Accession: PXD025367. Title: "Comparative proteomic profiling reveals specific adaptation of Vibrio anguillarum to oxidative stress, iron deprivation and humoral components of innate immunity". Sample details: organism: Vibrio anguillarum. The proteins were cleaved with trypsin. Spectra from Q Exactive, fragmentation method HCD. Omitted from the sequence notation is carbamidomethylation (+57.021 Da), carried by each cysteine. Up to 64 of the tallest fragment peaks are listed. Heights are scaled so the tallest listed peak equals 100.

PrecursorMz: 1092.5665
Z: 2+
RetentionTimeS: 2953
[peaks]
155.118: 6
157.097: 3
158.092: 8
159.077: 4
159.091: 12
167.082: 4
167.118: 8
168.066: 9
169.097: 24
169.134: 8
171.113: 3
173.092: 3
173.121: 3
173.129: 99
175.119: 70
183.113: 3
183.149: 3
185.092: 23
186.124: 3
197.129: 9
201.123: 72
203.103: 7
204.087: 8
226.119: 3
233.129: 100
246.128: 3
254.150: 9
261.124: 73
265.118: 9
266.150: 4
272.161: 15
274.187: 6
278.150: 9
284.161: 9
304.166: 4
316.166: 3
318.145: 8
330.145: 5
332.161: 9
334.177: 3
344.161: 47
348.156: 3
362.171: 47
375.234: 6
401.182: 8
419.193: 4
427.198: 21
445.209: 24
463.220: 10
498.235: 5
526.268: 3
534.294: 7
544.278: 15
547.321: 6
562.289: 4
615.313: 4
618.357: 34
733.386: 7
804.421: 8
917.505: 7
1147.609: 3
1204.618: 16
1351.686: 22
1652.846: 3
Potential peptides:
- SLAPYTTVFGTQ(deam)LADATATVR - 98%
Modified residues: deamidation on Q12 | Monoisotopic mass: 2183.1110 Da | Precursor mass error: +3.4 ppm | Intensity explained: 78% | Bonds covered: 13 of 20 | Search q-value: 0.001 | Measured neutral mass: 2183.118 Da | Order not shown by the fragments: S1-L2, P4-Y5, T6-V8, G10-Q12, T17-A18
Annotation: internal PY-CO (233.129), a2+ (173.129), internal PY (261.124), b2+ (201.123), y1+ (175.119), internal PYT-H2O (344.161), internal PYT (362.171), y6+ (618.357), internal AP (169.097), internal TT-H2O (185.092), y13+ (1351.686), y12+ (1204.618), b3+ (272.161), internal PYTT (463.220), b3-H2O+ (254.150), internal YT (265.118), internal APY (332.161), y8+ (804.421), y1-NH3+ (158.092), y9+ (917.505), y7+ (733.386), internal TT (203.103), y2+ (274.187), y3+ (375.234), y5+ (547.321), internal GT (159.077), internal VFG (304.166), internal PYTTV (562.289), b6-H2O+ (615.313), b2-H2O+ (183.113), y16+ (1652.846), internal AT (173.092)